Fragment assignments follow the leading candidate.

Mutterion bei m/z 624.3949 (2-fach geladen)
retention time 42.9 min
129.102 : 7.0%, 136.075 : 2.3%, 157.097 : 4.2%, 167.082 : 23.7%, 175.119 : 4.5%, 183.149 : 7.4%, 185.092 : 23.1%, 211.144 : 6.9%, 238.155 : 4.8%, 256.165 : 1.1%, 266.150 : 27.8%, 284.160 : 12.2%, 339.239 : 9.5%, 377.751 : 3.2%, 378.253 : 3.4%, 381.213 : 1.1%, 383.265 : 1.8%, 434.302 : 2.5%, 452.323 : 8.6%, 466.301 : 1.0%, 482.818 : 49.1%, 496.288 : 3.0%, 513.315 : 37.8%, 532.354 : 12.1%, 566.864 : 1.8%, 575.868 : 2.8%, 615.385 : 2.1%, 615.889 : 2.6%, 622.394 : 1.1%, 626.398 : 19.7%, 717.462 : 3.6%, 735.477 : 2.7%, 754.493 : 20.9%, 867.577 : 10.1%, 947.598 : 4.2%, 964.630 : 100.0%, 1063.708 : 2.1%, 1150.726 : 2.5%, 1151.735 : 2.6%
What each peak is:
y1 175.12
y4 513.32
y5 626.40
y6 754.49
y6 2+ 377.75
y7 867.58
y8 964.63
y8 2+ 482.82
y9 1063.71
y9 2+ 532.35
y10 1150.73
y10 2+ 575.87
b2 185.09
b3 284.16
b4 381.21
b6 622.39
b7 735.48
y4-NH3 496.29
y8-NH3 947.60
y10-H2O 2+ 566.86
b2-H2O 167.08
b3-H2O 266.15
b7-H2O 717.46
a2 157.10
a3 256.17
precursor-H2O 2+ 615.39
int PL-CO 183.15
int PL 211.14
int PLK 339.24
int PLKI 452.32
precursor-H2O 2+ isotope 615.89
y10 isotope 1151.74
Possible peptides:
#1 PSVPLKIPLQR (prob. 0.99)
PTMs: none
Mass error: -0.7 ppm
Share of listed intensity explained: 95%
Protein match: Mitochondrial genome maintenance exonuclease 1 (MGME1, Q9BQP7)
Order not shown by the fragments: P8-Q10

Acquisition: Derived from Homo sapiens. Ion dissociation was performed by HCD.